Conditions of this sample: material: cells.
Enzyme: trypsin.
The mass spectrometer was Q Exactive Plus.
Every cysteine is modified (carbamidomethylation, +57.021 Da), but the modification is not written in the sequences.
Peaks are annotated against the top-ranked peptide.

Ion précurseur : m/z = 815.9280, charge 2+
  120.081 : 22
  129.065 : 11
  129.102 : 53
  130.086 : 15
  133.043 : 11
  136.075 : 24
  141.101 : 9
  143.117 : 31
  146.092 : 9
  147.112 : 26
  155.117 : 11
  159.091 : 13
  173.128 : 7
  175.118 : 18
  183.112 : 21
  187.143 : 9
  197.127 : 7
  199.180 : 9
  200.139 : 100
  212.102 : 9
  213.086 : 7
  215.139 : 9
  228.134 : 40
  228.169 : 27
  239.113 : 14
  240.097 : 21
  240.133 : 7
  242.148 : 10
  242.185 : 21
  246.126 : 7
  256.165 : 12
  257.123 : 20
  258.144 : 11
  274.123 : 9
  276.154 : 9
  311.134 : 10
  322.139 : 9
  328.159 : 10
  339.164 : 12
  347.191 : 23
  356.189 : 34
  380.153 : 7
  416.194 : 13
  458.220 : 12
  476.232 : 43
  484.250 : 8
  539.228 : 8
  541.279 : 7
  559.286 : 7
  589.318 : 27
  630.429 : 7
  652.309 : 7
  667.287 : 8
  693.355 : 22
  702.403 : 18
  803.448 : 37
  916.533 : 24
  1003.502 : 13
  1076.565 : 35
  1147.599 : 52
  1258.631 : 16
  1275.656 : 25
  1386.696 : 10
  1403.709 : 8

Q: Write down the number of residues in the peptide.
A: It has 14 residues.

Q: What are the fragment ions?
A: y1-H2O (129.10); y1-NH3 (130.09); imm. C(cam) (133.04); y1 (147.11); internal LT-CO (187.14); internal LT-H2O (197.13); a2 (200.14); internal LT (215.14); b2 (228.13); internal LQ (242.15); internal CL-CO (246.13); internal QQ (257.12); y2-H2O (258.14); internal CL (274.12); y2 (276.15); internal QQA (328.16); b3-NH3 (339.16); y3 (347.19); b3 (356.19); y4-H2O (458.22); y4 (476.23); b4 (484.25); y5 (589.32); y12-H2O^2 (693.36); y6 (702.40); y7 (803.45); y8 (916.53); y9 (1076.57); y10 (1147.60); y11-NH3 (1258.63); y11 (1275.66); y12-NH3 (1386.70); y12 (1403.71)

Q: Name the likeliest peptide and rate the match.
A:
1. NLQQACLTLIEAEK (confidence 99%)

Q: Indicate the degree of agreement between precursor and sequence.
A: We calculate m/z 815.9271, so the error is +1.1 ppm.

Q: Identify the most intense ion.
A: The m/z 200.139 peak is a2, meaning the first 2 residues (NL), charge 1+, minus CO.